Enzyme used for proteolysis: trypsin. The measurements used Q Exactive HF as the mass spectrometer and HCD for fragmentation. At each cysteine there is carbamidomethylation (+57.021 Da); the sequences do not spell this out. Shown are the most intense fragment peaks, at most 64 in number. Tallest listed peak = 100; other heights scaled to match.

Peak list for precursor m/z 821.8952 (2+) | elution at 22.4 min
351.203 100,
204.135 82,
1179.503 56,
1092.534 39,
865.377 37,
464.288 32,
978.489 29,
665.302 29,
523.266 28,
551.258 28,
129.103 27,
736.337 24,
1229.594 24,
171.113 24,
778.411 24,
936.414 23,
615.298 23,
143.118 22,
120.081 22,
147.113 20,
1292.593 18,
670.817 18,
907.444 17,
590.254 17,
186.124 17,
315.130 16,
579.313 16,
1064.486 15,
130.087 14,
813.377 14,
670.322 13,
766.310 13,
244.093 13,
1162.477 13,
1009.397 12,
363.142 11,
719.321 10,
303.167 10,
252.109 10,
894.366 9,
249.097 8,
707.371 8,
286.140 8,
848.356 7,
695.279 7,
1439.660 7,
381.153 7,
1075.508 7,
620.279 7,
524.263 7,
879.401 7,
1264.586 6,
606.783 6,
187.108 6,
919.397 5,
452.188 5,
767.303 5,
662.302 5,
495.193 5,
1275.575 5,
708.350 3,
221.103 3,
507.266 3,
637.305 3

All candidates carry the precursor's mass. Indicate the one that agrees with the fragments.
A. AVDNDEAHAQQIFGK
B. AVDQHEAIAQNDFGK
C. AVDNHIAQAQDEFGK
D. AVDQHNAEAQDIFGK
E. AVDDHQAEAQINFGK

The peptide is AVDQHNAEAQDIFGK (D). b and y ions matched to peaks: 10 for A, 11 for B, 7 for C, 24 for D and 7 for E.

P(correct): 99%
Explained peaks:
mz,ion
120.08,immonium F
129.10,y1-H2O
130.09,y1-NH3
143.12,a2
147.11,y1
171.11,b2
186.12,y2-H2O
187.11,y2-NH3
204.14,y2
244.09,DQ internal
252.11,HN internal
286.14,b3
315.13,NAE internal
351.20,y3
381.15,DQH internal
452.19,HNAE internal
464.29,y4
495.19,DQHN internal
523.27,a5
551.26,b5
579.31,y5
590.25,b11^2+
606.78,y11-NH3^2+
615.30,y11^2+
637.31,a6
665.30,b6
670.32,y12-H2O^2+
670.82,y12-NH3^2+
707.37,y6
736.34,b7
778.41,y7
813.38,precursor-NH3^2+
848.36,b8-NH3
865.38,b8
907.44,y8
919.40,b9-NH3
936.41,b9
978.49,y9
1064.49,b10
1075.51,y10-NH3
1092.53,y10
1162.48,b11-NH3
1179.50,b11
1229.59,y11
1264.59,a12
1275.58,b12-NH3
1292.59,b12
1439.66,b13